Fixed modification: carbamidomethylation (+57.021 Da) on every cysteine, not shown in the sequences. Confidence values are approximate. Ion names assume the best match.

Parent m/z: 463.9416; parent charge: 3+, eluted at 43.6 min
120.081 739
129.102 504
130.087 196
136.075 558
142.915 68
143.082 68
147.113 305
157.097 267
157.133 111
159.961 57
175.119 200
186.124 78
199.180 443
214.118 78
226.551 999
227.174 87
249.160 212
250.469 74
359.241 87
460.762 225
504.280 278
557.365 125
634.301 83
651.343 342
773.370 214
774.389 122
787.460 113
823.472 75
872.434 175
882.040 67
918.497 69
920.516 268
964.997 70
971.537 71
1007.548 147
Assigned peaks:
m/z 147.113: y1
m/z 557.365: y5
m/z 823.472: y7
m/z 920.516: y8
m/z 460.762: y8(2+)
m/z 1007.548: y9
m/z 504.280: y9(2+)
m/z 227.174: b2
m/z 129.102: y1-18
m/z 130.087: y1-17
m/z 199.180: a2
Peptide candidates:
* ILGVSPEHPTLVK 0.99
Mods: none; Chemical formula: C64H108N16O18; Matched intensity: 35%; Cleavages seen: 6 of 12; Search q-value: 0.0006; Measured neutral mass: 1388.803 Da; Order not shown by the fragments: G3-V4, E7-H8, P9-V12

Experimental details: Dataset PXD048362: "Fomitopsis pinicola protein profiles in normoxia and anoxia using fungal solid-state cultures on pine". organism=Fomitopsis pinicola. Proteolysis: trypsin. Spectrometer: Orbitrap Exploris 480.